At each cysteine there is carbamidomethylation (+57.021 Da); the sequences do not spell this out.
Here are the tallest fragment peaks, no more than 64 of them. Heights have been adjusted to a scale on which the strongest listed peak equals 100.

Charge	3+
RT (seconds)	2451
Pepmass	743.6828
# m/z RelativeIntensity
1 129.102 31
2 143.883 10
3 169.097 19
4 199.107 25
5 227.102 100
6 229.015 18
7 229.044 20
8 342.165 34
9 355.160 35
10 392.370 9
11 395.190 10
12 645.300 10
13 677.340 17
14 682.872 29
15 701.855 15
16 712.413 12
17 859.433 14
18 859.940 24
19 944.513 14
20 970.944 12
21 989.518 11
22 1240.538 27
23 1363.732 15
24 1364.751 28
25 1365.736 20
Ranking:
1. KCQIFPSKPVSREDQCSY	weak, 60%
2. something unlisted	weak, 40%
Labelled peaks:
1240.538,y10
970.944,y16^2
677.340,b5
989.518,b8

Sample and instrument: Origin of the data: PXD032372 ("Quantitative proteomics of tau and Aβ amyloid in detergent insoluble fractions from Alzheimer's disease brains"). The sample was sourced from Homo sapiens. Sample details: material: frontal cortex; clinical group: Alzheimer's disease. Proteolysis was carried out with Lys-N. Tandem mass spectra were obtained on Orbitrap Eclipse by means of HCD fragmentation.